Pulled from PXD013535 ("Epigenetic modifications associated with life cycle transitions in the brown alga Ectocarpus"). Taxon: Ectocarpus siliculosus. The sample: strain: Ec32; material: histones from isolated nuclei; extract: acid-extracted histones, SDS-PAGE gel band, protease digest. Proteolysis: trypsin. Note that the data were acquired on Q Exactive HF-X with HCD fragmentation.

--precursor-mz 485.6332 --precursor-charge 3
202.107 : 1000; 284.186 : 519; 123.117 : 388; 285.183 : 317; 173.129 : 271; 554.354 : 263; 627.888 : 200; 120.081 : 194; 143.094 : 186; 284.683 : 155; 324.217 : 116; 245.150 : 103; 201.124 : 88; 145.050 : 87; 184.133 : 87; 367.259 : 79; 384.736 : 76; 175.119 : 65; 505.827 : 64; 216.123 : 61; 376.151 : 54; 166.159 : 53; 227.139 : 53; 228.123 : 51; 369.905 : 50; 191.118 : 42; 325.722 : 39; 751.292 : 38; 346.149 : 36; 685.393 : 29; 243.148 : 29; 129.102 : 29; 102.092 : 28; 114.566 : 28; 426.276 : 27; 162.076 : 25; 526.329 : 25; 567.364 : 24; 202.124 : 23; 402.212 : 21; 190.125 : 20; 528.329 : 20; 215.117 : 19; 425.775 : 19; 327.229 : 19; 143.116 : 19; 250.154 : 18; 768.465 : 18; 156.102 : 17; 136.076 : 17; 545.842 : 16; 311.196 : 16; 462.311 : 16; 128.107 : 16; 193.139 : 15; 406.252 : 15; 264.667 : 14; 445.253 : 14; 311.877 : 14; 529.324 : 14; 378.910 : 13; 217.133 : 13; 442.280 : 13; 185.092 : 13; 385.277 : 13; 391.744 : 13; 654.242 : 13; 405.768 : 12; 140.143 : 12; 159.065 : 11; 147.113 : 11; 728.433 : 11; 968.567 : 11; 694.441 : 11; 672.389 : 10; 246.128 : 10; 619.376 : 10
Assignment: SIFPSLVGRPILR
Chance of being right: 99%
PTMs: none
Intensity explained: 23%
Species: Ectocarpus siliculosus
Residues the ladder does not order: S1-I2, V7-L12
Marked peaks:
* 120.081 = imm F
* 173.129 = a(2)
* 175.119 = y(1)
* 201.124 = b(2)
* 369.905 = y(10)+++
* 405.768 = y(7)++
* 462.311 = y(8)++
* 505.827 = y(9)++
* 545.842 = y(10)-NH3++
* 554.354 = y(10)++
* 619.376 = y(11)-NH3++
* 627.888 = y(11)++
* 694.441 = y(6)-NH3